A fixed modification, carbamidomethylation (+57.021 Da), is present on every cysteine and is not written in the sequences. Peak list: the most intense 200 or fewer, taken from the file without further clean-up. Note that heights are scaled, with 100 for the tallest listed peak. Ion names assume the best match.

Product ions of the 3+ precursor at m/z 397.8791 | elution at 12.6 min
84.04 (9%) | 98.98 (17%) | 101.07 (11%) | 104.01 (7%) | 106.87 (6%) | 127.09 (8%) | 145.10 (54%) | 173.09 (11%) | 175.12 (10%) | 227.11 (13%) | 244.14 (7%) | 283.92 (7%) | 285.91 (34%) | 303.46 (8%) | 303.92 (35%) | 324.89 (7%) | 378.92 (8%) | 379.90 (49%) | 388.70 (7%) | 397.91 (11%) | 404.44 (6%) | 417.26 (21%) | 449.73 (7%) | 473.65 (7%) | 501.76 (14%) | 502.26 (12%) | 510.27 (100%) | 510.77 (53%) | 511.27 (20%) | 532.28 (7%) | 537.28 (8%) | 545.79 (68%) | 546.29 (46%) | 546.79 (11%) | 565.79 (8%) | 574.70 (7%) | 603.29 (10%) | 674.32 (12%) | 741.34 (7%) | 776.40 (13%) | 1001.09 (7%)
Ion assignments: y1 +R 175.12; y3 +KN 417.26; y4 +D 532.28; y6 +PF 776.40; y6 2+ 388.70; y8 2+ +SR 510.27; y9 2+ +A 545.79; b2 +TA 173.09; y8-NH3 2+ 501.76; y9-NH3 2+ 537.28; a2 145.10; int SR 244.14; y8 2+ 13C 510.77; y8 2+ 13C2 511.27; y9 2+ 13C 546.29; y9 2+ 13C2 546.79
Proposed peptide: TASRPFDKNR
Confidence: very strong
Other contenders: n/a
Modifications: none; Molecular formula: C50H82N18O16; Share of listed intensity explained: 59%; Cleavages seen: 6 of 9; Protein match: 3-oxoacyl-[acyl-carrier-protein] synthase 2 (BATR1942_03300, A0ABM5LV39); Residues: 217-226; Observed mass: 1190.615 Da

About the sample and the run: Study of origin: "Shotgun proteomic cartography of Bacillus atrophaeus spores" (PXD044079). Sampled organism(s): Bacillus atrophaeus ATCC 9372. Protein digestion was performed with trypsin. Instrument = Q Exactive HF.